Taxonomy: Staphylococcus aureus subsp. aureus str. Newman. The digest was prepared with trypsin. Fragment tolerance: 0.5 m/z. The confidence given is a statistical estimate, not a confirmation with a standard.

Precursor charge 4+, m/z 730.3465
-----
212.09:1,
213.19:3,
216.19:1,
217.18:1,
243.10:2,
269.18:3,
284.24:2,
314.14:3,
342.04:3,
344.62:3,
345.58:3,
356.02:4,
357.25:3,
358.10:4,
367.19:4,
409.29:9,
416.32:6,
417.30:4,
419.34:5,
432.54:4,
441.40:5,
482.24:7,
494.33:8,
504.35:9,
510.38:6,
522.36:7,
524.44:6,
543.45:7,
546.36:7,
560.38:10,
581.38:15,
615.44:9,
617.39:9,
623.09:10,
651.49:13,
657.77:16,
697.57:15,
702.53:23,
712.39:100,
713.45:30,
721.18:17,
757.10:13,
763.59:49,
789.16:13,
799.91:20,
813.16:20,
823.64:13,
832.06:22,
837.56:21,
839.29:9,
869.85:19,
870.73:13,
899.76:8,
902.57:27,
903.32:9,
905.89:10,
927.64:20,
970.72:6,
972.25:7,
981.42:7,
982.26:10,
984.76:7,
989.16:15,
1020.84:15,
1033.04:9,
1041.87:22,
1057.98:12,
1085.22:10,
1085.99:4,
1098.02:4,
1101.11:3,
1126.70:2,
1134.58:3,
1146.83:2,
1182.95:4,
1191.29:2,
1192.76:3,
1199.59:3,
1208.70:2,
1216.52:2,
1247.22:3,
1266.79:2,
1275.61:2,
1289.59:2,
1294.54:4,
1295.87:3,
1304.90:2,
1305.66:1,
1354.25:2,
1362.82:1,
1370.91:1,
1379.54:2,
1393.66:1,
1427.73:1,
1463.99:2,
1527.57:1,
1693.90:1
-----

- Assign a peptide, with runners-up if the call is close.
  GFGFIEVEGENDVFVHFSAINQDGYK (confidence 0.99)

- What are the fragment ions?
  763.59 = y13++; 1041.87 = b19++; 837.56 = y7+ or y22+++; 813.16 = y14++; 799.91 = y21+++; 927.64 = y16++; 1020.84 = y18++; 697.57 = b13++; 757.10 = y20+++; 651.49 = b6+; 1085.22 = y19++; 504.35 = b5-H2O+; 409.29 = b4+; 494.33 = a5+; 482.24 = y4+; 522.36 = b5+; 419.34 = y7++; 1098.02 = b20++; 1294.54 = b12+; 367.19 = y3+; 1134.58 = y20++; 1393.66 = b13+